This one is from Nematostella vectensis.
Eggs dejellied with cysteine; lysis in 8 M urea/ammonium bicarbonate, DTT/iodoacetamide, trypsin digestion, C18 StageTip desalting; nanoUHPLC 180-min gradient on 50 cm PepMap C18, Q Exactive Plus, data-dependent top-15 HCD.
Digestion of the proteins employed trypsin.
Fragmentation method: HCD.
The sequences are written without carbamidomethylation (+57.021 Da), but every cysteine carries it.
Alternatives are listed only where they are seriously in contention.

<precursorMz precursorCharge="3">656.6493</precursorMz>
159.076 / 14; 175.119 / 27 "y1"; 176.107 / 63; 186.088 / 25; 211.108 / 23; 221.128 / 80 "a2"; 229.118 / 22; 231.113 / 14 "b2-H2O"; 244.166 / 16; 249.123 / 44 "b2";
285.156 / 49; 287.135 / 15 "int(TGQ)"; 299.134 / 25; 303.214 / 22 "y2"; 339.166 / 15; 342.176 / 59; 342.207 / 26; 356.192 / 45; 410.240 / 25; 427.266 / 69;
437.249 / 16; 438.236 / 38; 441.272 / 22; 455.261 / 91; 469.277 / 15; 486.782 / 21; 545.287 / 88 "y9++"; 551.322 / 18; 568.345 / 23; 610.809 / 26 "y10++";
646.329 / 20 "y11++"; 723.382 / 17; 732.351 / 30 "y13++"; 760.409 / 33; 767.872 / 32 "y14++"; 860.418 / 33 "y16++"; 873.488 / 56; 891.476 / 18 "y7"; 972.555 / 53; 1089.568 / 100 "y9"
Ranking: {"FTGQAGN(deam)AMPTSCVLEKR": "very high"}
Chemical formula: C82H134N24O28S2
Monoisotopic mass: 1966.9241 Da
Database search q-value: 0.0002
Neutral mass: 1966.926 Da